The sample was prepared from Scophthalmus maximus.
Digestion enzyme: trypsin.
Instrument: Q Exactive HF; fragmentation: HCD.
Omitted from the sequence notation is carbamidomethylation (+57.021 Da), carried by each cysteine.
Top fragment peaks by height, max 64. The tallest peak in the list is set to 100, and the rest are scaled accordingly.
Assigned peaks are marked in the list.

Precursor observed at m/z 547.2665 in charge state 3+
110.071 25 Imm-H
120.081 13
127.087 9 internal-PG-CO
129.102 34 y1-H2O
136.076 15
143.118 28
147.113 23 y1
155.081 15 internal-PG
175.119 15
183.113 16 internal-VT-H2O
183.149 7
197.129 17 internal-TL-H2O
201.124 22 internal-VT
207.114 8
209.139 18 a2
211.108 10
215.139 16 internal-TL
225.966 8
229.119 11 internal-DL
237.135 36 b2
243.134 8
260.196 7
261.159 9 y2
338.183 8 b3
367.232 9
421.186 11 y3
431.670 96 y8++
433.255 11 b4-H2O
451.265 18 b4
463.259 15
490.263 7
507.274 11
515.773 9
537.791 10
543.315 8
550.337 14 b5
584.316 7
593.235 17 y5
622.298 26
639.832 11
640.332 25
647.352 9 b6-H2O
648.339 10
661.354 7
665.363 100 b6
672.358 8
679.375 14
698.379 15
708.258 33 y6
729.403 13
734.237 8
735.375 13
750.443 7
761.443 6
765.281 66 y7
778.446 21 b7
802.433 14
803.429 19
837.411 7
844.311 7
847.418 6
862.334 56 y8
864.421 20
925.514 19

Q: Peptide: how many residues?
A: It contains 15 residues.

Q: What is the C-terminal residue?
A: Lysine, written K.

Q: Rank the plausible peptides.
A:
  HVTLVDLPGN(+0.98)GDCNK (confidence 99%)

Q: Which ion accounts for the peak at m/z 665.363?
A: The ion b6 accounts for m/z 665.363: the first 6 residues (HVTLVD), charge 1+.